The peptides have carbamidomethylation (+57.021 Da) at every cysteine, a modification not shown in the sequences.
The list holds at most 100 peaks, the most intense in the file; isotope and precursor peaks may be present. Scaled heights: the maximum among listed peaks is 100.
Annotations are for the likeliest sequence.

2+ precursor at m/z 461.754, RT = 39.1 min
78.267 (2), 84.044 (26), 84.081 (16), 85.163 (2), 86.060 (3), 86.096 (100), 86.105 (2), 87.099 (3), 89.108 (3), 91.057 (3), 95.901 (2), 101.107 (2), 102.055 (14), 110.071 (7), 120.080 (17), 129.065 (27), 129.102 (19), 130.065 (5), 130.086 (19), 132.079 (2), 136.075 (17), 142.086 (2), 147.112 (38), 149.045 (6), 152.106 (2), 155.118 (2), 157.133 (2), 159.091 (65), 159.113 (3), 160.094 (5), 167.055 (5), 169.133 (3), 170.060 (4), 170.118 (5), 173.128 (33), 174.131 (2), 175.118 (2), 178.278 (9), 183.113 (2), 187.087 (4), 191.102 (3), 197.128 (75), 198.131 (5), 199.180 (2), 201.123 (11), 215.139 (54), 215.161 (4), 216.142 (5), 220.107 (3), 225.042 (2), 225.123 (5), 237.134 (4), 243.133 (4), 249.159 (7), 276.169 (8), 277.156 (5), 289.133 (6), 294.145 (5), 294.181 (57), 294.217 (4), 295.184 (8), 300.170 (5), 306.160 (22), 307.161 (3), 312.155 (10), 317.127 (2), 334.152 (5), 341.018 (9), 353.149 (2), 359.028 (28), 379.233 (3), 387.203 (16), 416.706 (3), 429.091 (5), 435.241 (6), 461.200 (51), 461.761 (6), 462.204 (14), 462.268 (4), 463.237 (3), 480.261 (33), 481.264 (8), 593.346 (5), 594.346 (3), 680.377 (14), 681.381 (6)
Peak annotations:
* 147.112 = y1
* 294.181 = y2
* 480.261 = y3
* 593.346 = y4
* 680.377 = y5
* 243.133 = b2
* 129.102 = y1-18
* 130.086 = y1-17
* 276.169 = y2-18
* 277.156 = y2-17
* 225.123 = b2-18
* 312.155 = b3-18
* 102.055 = a1
* 215.139 = a2
* 173.128 = int IS-28
* 183.113 = int IS-18
* 201.123 = int IS
* 300.170 = int LW
* 306.160 = int WF-28
* 334.152 = int WF
* 387.203 = int SLW
* 84.044 = immonium E-18
* 84.081 = immonium K-17
* 86.096 = immonium L/I
* 101.107 = immonium K
* 120.080 = immonium F
* 159.091 = immonium W
* 87.099 = immonium L/I iso1
* 160.094 = immonium W iso1
* 174.131 = int IS-28 iso1
* 216.142 = a2 iso1
* 295.184 = y2 iso1
* 307.161 = int WF-28 iso1
* 481.264 = y3 iso1
* 594.346 = y4 iso1
* 681.381 = y5 iso1
First choice: EISLWFK
Est. probability: 99%
Mods: none; Monoisotopic mass: 921.4960 Da; Explained intensity: 63%; Taxon: Homo sapiens; Precursor neutral mass: 921.493 Da; Residues the ladder does not order: E1-I2

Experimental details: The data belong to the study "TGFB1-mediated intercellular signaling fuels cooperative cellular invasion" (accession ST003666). The sample derives from Homo sapiens. Conditioned media from leader and follower cultures; label-free LC-MS/MS proteomics on Orbitrap Fusion Lumos, searched against human UniProtKB/Swiss-Prot. The sample: material: conditioned medium; strain: leader subpopulation. The proteins were cleaved with trypsin. How were the spectra acquired? On Thermo Orbitrap Fusion Lumos Tribrid, using HCD.